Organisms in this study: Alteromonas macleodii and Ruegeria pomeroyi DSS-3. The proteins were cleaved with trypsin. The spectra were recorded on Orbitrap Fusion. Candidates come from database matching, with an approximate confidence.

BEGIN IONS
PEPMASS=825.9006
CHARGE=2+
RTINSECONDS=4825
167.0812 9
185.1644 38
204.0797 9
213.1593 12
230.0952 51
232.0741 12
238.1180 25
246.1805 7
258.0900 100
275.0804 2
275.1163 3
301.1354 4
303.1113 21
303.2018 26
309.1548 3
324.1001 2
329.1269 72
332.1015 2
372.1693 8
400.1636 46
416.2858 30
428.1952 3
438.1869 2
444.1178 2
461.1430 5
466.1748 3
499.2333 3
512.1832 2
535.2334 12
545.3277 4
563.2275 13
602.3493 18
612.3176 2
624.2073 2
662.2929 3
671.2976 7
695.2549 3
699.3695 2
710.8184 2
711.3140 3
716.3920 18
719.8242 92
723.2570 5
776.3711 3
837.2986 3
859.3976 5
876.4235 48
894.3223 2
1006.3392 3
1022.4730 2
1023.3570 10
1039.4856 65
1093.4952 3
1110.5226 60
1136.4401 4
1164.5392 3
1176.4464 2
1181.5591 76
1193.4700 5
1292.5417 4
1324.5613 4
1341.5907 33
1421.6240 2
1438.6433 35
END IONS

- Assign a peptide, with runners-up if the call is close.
    VLPC(+57.02)AAYC(+57.02)NGELGVK (confident)

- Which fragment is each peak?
  185.1644 [a2] | 204.0797 [int. C(+57.02)A-CO] | 213.1593 [b2] | 230.0952 [int. PC(+57.02)-CO] | 232.0741 [int. C(+57.02)A] | 246.1805 [y2] | 258.0900 [int. PC(+57.02)] | 275.0804 [int. C(+57.02)N] | 303.1113 [int. C(+57.02)AA] | 303.2018 [y3] | 324.1001 [int. YC(+57.02)] | 329.1269 [int. PC(+57.02)A] | 332.1015 [int. C(+57.02)NG] | 400.1636 [int. PC(+57.02)AA] | 416.2858 [y4] | 461.1430 [int. C(+57.02)NGE] | 466.1748 [int. C(+57.02)AAY] | 545.3277 [y5] | 563.2275 [int. PC(+57.02)AAY] | 602.3493 [y6] | 612.3176 [b6] | 662.2929 [y12-H2O^2] | 671.2976 [y12^2] | 699.3695 [y7-NH3] | 710.8184 [y13-H2O^2] | 711.3140 [y13-NH3^2] | 716.3920 [y7] | 719.8242 [y13^2] | 723.2570 [int. PC(+57.02)AAYC(+57.02)] | 776.3711 [y14^2] | 859.3976 [y8-NH3] | 876.4235 [y8] | 1039.4856 [y9] | 1093.4952 [y10-NH3] | 1110.5226 [y10] | 1164.5392 [y11-NH3] | 1181.5591 [y11] | 1324.5613 [y12-NH3] | 1341.5907 [y12] | 1421.6240 [y13-NH3] | 1438.6433 [y13]

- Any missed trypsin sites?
  Missed cleavages: none.

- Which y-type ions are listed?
  y2, y3, y4, y5, y6, y7, y8, y9, y10, y11, y12, y13 and y14.

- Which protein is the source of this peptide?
  Malate dehydrogenase (mdh, Q5LXE1, Ruegeria pomeroyi), residues 253 to 267.

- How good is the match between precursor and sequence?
  Referenced to the computed m/z of 825.9026, the error is -2.4 ppm.